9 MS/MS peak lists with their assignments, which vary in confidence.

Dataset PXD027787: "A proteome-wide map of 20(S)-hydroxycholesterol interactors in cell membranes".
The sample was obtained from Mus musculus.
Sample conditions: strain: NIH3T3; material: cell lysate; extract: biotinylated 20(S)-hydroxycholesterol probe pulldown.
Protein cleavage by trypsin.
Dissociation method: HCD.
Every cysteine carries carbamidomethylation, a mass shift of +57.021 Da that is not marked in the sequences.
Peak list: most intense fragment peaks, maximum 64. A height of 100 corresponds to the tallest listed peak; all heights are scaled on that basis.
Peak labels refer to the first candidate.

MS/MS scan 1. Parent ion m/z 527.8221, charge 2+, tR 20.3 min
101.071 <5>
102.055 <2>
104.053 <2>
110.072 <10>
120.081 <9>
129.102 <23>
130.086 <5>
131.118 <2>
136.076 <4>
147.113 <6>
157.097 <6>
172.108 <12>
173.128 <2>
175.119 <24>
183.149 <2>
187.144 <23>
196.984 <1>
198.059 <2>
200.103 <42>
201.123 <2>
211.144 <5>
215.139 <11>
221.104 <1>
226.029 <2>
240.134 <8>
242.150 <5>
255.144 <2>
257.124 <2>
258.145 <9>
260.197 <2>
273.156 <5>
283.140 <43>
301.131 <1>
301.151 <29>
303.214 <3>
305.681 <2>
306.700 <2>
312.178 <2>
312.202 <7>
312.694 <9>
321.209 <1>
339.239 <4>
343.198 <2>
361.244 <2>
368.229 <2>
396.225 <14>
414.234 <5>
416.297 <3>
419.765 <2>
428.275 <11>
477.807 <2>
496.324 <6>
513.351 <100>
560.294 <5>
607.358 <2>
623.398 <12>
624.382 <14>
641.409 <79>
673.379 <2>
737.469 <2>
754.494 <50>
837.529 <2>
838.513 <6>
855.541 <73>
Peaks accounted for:
y1 175.119
y2 303.214
y3 416.297
y4 513.351
y5 641.409
y5 2+ 321.209
y6 754.494
y7 855.541
y7 2+ 428.275
y8 2+ 477.807
b2 200.103
b3 301.151
b4 414.234
y4-NH3 496.324
y5-NH3 624.382
y5-NH3 2+ 312.694
y6-NH3 737.469
y7-H2O 837.529
y7-NH3 838.513
y7-NH3 2+ 419.765
b3-H2O 283.140
b4-H2O 396.225
a2 172.108
a3 273.156
internal-VT-CO 173.128
internal-PL-CO 183.149
internal-TI-CO 187.144
internal-VT 201.123
internal-PL 211.144
internal-TI 215.139
internal-IQ 242.150
internal-PLK 339.239
internal-TIQ 343.198
imm(Q) 101.071
Interpretation: [Carbamyl]-GVTIQPLKR
P(correct): 0.90
Close rivals: none

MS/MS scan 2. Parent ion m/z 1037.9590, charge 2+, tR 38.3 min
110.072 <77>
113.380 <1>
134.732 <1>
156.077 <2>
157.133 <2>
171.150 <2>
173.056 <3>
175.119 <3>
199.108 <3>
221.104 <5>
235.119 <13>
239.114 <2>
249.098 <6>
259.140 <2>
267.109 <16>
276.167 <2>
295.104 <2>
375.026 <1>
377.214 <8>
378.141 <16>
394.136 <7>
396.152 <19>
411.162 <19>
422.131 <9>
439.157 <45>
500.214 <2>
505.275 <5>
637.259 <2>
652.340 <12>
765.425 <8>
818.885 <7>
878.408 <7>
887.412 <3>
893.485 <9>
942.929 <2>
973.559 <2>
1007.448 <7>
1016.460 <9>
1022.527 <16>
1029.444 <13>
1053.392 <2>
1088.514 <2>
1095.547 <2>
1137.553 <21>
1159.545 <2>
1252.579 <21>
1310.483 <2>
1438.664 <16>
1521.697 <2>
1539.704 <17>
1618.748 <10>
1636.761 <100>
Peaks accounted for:
y1 175.119
y2 276.167
y3 377.214
y4 505.275
y5 652.340
y6 765.425
y7 893.485
y8 1022.527
y9 1137.553
y10 1252.579
y11 1438.664
y12 1539.704
y13 1636.761
y13 2+ 818.885
y14 2+ 887.412
b1 173.056
b3 439.157
b5 637.259
b8 1053.392
b10 1310.483
y2-NH3 259.140
y12-H2O 1521.697
y13-H2O 1618.748
y14-H2O 2+ 878.408
y15-H2O 2+ 942.929
a3 411.162
p-NH3 2+ 1029.444
internal-PT 199.108
internal-HP 235.119
internal-EH-CO 239.114
internal-EH-H2O 249.098
internal-EH 267.109
internal-PTWD 500.214
imm(H) 110.072
Interpretation: [Carbamyl]-EEHPTWDDEQLFQTTR
P(correct): 0.90
Close rivals: none

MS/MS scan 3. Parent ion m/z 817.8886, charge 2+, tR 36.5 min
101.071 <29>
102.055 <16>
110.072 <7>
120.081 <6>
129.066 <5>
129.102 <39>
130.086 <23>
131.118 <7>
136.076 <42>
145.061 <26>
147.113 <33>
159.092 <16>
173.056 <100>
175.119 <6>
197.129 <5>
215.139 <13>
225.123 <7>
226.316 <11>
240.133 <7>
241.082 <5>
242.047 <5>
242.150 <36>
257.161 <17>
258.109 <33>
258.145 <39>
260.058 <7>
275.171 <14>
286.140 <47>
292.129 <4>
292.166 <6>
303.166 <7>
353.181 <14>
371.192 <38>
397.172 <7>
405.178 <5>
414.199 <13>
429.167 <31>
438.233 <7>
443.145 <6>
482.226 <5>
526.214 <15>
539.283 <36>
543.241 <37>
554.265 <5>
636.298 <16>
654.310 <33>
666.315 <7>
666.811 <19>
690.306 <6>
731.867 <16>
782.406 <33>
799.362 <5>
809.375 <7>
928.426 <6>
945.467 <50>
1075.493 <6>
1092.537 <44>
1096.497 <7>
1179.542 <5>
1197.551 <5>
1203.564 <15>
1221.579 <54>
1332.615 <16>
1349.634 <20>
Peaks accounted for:
y1 147.113
y2 275.171
y3 438.233
y4 539.283
y5 654.310
y6 782.406
y7 945.467
y8 1092.537
y9 1221.579
y10 1349.634
y11 2+ 731.867
b1 173.056
b2 286.140
b3 414.199
b4 543.241
b5 690.306
b8 1096.497
b9 1197.551
y1-H2O 129.102
y1-NH3 130.086
y2-H2O 257.161
y5-H2O 636.298
y9-H2O 1203.564
y10-NH3 1332.615
y10-H2O 2+ 666.315
y10-NH3 2+ 666.811
b3-NH3 397.172
b4-NH3 526.214
b9-H2O 1179.542
a1 145.061
a2 258.145
p-NH3 2+ 809.375
internal-LQ 242.150
internal-QE 258.109
internal-YQ 292.129
internal-YK 292.166
internal-LQE-H2O 353.181
internal-LQE 371.192
internal-QEF 405.178
internal-FYKD 554.265
imm(Q) 101.071
imm(E) 102.055
imm(F) 120.081
imm(Y) 136.076
Interpretation: [Carbamyl]-ELQEFYKDTYQK
P(correct): 0.90
Close rivals: none

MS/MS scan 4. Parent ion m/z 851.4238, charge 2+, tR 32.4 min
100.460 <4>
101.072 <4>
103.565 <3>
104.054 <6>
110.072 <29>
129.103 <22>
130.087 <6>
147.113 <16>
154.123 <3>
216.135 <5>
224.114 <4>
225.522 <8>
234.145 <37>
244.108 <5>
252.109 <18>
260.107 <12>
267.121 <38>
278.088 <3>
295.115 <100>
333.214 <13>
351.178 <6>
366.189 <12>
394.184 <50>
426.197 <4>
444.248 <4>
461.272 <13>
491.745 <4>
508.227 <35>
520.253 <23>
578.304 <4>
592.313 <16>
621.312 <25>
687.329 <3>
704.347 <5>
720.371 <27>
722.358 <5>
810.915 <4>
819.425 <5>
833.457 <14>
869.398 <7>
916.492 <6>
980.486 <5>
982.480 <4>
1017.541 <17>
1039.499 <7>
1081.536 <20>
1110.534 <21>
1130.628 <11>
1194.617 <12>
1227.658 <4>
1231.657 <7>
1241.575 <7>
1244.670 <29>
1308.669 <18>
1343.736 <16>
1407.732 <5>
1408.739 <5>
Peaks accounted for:
y1 147.113
y2 234.145
y3 333.214
y4 461.272
y5 592.313
y7 720.371
y8 833.457
y9 980.486
y10 1081.536
y11 1194.617
y12 1308.669
y13 1407.732
b3 295.115
b4 394.184
b5 508.227
b6 621.312
b7 722.358
b8 869.398
b9 982.480
b9 2+ 491.745
b10 1039.499
b10 2+ 520.253
b11 1110.534
b12 1241.575
y1-H2O 129.103
y1-NH3 130.087
y2-H2O 216.135
y4-NH3 444.248
y9-CH4SO 916.492
y10-CH4SO 1017.541
y11-CH4SO 1130.628
y12-CH4SO 1244.670
y13-CH4SO 1343.736
b7-H2O 704.347
b8-H2O 2+ 426.197
a3 267.121
a4 366.189
p-CH4SO 2+ 819.425
internal-MQ 260.107
internal-HVN 351.178
imm(Q) 101.072
imm(M) 104.054
imm(H) 110.072
y13 iso1 1408.739
Interpretation: [Carbamyl]-GGHVNLTM[Oxidation]LGAMQVSK
P(correct): 0.85
Close rivals: none

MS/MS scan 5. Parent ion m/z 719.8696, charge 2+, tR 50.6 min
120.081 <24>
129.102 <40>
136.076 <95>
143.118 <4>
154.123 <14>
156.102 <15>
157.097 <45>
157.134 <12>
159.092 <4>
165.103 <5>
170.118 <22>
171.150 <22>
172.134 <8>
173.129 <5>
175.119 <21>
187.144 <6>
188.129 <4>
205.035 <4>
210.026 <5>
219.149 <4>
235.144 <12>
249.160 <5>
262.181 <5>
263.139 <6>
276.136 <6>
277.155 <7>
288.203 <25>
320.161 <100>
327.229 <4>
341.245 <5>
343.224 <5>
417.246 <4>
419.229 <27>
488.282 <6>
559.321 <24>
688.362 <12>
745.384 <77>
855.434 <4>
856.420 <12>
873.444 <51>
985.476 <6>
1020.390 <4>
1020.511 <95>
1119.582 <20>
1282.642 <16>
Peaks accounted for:
y1 175.119
y2 288.203
y3 417.246
y4 488.282
y5 559.321
y6 688.362
y7 745.384
y8 873.444
y9 1020.511
y10 1119.582
y11 1282.642
b1 157.097
b2 320.161
b3 419.229
y8-H2O 855.434
y8-NH3 856.420
a1 129.102
internal-YV-CO 235.144
internal-YV 263.139
internal-FQ 276.136
imm(F) 120.081
imm(Y) 136.076
Interpretation: [Carbamyl]-IYVFQGEAAEIR
P(correct): 0.90
Close rivals: none

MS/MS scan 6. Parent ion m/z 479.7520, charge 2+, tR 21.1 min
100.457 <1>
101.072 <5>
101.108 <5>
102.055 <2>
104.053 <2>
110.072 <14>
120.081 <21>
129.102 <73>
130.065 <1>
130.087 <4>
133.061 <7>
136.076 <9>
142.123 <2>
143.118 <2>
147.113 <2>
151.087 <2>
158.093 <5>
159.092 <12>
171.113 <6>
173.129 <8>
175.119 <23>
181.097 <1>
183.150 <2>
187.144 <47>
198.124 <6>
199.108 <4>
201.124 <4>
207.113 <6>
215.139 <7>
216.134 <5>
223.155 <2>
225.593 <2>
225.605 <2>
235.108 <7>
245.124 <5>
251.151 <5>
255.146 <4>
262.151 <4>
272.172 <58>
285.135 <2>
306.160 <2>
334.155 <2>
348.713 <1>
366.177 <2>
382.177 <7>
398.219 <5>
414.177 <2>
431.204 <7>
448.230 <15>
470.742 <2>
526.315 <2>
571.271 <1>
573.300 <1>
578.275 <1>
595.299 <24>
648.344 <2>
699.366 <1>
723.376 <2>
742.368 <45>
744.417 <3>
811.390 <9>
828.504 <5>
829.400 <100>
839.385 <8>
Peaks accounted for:
y1 175.119
y2 262.151
y3 448.230
y4 595.299
y5 742.368
y6 829.400
b2 216.134
y1-NH3 158.093
y2-NH3 245.124
y3-NH3 431.204
y4-NH3 578.275
y6-H2O 811.390
b2-H2O 198.124
b2-NH3 199.108
a1 101.108
p-NH3 2+ 470.742
internal-SF-CO 207.113
internal-SF 235.108
internal-FW-CO 306.160
internal-FW 334.155
internal-SFF 382.177
imm(F) 120.081
imm(W) 159.092
Interpretation: KSFFWSR via the M+1 peak
P(correct): 0.99
Close rivals: none

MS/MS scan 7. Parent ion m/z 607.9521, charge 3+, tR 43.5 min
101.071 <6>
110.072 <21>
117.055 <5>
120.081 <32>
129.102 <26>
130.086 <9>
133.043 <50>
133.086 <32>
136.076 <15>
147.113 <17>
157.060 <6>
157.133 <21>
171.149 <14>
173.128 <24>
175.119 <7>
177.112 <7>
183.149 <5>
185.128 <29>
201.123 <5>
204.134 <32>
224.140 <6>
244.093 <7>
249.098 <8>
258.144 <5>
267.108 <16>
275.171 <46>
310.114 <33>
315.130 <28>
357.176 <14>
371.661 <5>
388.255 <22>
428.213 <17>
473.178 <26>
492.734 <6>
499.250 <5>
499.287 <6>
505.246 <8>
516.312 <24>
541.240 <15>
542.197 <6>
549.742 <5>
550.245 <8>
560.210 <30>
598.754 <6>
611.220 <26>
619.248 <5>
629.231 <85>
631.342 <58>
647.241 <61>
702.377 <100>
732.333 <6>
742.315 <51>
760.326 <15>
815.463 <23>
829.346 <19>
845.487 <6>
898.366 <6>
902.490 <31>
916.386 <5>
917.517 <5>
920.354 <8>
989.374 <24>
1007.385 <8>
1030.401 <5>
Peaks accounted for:
y1 147.113
y2 204.134
y3 275.171
y4 388.255
y5 516.312
y6 631.342
y7 702.377
y8 815.463
y9 902.490
b2 310.114
b3 473.178
b4 560.210
b5 647.241
b6 760.326
b7 920.354
b8 1007.385
y1-H2O 129.102
y1-NH3 130.086
y3-NH3 258.144
y5-NH3 499.287
b4-H2O 542.197
b5-H2O 629.231
b6-H2O 742.315
b6-H2O 2+ 371.661
b8-H2O 989.374
a5 619.248
a6 732.333
internal-LA-CO 157.133
internal-SL-CO 173.128
internal-LA 185.128
internal-SL 201.123
internal-DQ 244.093
internal-ADQ 315.130
internal-DQL 357.176
internal-LADQ 428.213
imm(Q) 101.071
imm(H) 110.072
imm(C(cam)) 133.043
imm(Y) 136.076
Interpretation: [Carbamyl]-EHYSSLCSLADQLAGK
P(correct): 0.80
Close rivals: none

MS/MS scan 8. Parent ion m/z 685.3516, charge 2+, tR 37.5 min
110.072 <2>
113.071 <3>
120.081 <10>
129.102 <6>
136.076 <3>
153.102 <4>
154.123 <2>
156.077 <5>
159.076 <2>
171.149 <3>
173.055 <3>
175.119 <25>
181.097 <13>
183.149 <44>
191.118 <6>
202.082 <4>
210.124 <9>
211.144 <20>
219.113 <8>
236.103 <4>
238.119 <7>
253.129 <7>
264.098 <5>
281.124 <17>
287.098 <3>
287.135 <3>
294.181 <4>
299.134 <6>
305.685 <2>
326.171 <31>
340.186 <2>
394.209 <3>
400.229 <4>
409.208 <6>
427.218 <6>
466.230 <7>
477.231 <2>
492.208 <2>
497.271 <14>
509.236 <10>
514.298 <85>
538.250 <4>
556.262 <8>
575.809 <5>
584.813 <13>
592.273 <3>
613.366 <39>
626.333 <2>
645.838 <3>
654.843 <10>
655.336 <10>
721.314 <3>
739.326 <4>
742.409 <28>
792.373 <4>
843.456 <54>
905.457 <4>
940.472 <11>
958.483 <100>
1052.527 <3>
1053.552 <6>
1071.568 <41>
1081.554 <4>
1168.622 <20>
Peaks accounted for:
y1 175.119
y4 514.298
y5 613.366
y6 742.409
y7 843.456
y8 958.483
y9 1071.568
y10 1168.622
y10 2+ 584.813
b2 202.082
b3 299.134
y2-NH3 287.135
y4-NH3 497.271
y8-H2O 940.472
y9-H2O 1053.552
y10-H2O 2+ 575.809
y11-H2O 2+ 626.333
b3-H2O 281.124
b4-H2O 394.209
b5-H2O 509.236
b7-H2O 739.326
internal-PL-CO 183.149
internal-PL 211.144
internal-PLD 326.171
internal-PLE 340.186
internal-TPLD 427.218
internal-PLDTE 556.262
Interpretation: [Carbamyl]-GTPLDTEVPLER
P(correct): 0.75
Close rivals: none

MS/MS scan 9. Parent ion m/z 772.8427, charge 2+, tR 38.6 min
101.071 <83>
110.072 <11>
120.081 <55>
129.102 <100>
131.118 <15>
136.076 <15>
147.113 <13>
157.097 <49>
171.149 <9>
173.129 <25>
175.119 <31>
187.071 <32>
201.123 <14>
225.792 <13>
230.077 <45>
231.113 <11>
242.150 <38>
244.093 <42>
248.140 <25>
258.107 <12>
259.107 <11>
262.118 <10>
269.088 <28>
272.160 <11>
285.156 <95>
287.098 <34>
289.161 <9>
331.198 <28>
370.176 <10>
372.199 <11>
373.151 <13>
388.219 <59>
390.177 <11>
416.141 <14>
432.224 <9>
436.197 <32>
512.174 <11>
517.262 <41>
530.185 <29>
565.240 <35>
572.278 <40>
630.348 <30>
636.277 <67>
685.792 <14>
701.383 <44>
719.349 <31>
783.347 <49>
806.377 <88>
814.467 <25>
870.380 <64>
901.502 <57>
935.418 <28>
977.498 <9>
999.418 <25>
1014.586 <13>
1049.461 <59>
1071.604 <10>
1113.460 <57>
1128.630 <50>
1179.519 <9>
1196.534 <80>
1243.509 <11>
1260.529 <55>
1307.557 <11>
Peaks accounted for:
y1 175.119
y2 289.161
y3 436.197
y4 565.240
y5 636.277
y6 783.347
y7 870.380
y8 999.418
y9 1113.460
y10 1260.529
b1 157.097
b2 285.156
b3 432.224
y3-CH4SO 372.199
y5-CH4SO 572.278
y6-CH4SO 719.349
y7-CH4SO 806.377
y8-CH4SO 935.418
y9-CH4SO 1049.461
y10-CH4SO 1196.534
y10-NH3 1243.509
y11-H2O 2+ 685.792
a1 129.102
internal-QFN 390.177
imm(Q) 101.071
imm(F) 120.081
Interpretation: [Carbamyl]-IQFNESFAEM[Oxidation]NR
P(correct): 0.90
Close rivals: none